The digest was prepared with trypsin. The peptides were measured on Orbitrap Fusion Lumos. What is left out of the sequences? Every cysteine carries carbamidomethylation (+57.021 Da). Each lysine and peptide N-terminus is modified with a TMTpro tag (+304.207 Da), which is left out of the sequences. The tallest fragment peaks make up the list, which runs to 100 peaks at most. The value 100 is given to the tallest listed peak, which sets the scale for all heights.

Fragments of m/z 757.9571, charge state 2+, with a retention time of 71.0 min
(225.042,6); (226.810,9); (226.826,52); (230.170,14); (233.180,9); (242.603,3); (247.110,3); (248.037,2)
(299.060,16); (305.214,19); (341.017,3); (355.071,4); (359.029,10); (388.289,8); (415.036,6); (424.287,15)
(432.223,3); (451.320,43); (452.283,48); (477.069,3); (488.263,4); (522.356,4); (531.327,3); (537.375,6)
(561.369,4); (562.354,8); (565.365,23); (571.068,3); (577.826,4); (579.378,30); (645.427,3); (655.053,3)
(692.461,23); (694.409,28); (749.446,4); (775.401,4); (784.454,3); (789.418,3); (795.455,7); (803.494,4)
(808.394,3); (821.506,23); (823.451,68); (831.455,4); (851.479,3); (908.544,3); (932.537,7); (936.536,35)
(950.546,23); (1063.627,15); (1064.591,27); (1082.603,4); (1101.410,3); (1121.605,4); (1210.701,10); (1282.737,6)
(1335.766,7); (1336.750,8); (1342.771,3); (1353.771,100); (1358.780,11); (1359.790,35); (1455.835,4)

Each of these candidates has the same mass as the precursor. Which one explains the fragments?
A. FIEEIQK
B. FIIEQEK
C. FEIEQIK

FIEEIQK, choice A. The b and y ion matches total 12 for A, 6 for B and 8 for C.

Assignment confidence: fairly confident
Fragment annotation:
451.320 → y1
579.378 → y2
692.461 → y3
821.506 → y4
950.546 → y5
1063.627 → y6
452.283 → b1
565.365 → b2
694.409 → b3
823.451 → b4
936.536 → b5
1064.591 → b6
561.369 → y2-H2O
562.354 → y2-NH3
803.494 → y4-H2O
932.537 → y5-H2O
424.287 → a1
537.375 → a2
795.455 → a4
908.544 → a5
749.446 → prec-NH3++
305.214 → whole tag